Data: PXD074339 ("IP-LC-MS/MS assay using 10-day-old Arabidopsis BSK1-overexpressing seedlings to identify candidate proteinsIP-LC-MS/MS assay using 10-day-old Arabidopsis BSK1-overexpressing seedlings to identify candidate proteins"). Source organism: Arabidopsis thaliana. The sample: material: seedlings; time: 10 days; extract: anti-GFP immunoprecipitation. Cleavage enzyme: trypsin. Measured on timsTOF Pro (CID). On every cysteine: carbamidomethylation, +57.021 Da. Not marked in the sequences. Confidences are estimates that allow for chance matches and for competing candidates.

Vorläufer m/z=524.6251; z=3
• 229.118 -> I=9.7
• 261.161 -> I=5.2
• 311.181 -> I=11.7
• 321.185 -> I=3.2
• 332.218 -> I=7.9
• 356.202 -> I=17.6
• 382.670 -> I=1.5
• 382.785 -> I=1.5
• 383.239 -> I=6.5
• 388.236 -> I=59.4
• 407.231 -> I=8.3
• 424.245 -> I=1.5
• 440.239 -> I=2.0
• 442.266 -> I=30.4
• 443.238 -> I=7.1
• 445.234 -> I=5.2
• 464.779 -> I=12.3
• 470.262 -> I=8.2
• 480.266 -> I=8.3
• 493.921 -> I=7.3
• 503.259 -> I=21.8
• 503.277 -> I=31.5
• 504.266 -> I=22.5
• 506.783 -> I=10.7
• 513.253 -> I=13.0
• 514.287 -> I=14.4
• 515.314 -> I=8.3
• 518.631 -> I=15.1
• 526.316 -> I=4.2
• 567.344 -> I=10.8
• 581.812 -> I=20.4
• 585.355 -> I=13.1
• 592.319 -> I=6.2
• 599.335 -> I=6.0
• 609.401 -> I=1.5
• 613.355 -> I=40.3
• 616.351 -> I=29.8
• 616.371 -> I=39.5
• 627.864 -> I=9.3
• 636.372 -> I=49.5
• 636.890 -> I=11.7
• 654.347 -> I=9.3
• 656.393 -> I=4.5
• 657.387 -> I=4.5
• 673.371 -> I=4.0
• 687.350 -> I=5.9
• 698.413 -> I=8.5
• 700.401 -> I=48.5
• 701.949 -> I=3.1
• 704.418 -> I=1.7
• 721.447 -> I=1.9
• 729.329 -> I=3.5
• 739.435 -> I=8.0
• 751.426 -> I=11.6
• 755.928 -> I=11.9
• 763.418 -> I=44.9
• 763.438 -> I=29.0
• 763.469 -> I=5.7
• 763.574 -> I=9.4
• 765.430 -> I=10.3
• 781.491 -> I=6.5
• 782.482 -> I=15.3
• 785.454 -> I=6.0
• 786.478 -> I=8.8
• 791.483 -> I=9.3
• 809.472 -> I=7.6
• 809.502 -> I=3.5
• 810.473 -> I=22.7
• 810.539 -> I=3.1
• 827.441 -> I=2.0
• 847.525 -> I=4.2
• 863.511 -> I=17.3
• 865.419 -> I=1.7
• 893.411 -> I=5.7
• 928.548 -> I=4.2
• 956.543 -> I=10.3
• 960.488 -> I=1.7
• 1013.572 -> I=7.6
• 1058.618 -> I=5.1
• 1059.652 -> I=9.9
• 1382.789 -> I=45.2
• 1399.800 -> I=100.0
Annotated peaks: 388.236 = y4, 443.238 = int(TQGR), 470.262 = b9-NH3++, 503.259 = y5, 514.287 = b5, 518.631 = parent-H2O+++, 526.316 = b10-H2O++, 585.355 = a6, 613.355 = b6, 616.351 = y6, 627.864 = y12-NH3++, 636.372 = y12++, 700.401 = y13++, 763.418 = y7, 809.472 = b8, 928.548 = a9, 956.543 = b9, 1058.618 = y10, 1382.789 = y13-NH3, 1399.800 = y13
Ranked matches:
* ATQGRVPVFLDGGVR (confident)
Calculated monoisotopic mass: 1570.8580 Da | Precursor mass error: -2.9 ppm | Explained intensity: 48% | Bonds covered: 8 of 14 | Neutral mass: 1570.853 Da